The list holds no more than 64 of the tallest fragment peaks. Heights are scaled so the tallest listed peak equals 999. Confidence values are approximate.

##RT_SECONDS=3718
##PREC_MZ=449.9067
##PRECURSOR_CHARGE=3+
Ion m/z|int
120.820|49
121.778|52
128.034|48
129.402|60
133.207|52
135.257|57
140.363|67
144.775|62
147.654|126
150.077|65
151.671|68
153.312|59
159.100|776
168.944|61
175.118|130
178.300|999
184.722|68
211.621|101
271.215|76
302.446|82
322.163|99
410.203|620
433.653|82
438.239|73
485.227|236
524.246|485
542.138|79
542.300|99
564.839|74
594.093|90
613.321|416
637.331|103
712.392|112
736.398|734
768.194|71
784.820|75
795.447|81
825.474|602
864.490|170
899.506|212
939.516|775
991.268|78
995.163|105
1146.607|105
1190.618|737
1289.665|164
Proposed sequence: TYQNLVKYYR (high)
PTMs: none | Formula: C63H94N16O17 | Precursor error: -0.0 ppm | Bonds covered: 7 of 9 | Protein's organism: Homo sapiens | Residues whose order the peaks leave open: T1-Q3
Annotation:
ion	m/z
z1+	159.100
z7+	939.516
c9+	1190.618
c6+	736.398
c3+	410.203
z6+	825.474
c4+	524.246
z4+	613.321
z3+	485.227
c7+	864.490
y1+	175.118
z5+	712.392
c5+	637.331
z2+	322.163

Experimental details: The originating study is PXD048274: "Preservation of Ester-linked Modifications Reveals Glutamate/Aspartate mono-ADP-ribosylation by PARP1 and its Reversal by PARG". The analysed material came from Homo sapiens. Conditions of this sample: strain: U2OS; material: cells; genotype: HPF1 knockout; treatment: hydrogen peroxide; dose: 2 mM; time: 10 min; extract: whole cell lysate, mono-ADP-ribose peptide enrichment. Digestion: trypsin. The instrument was Orbitrap Fusion Lumos, and the fragmentation method was ETD.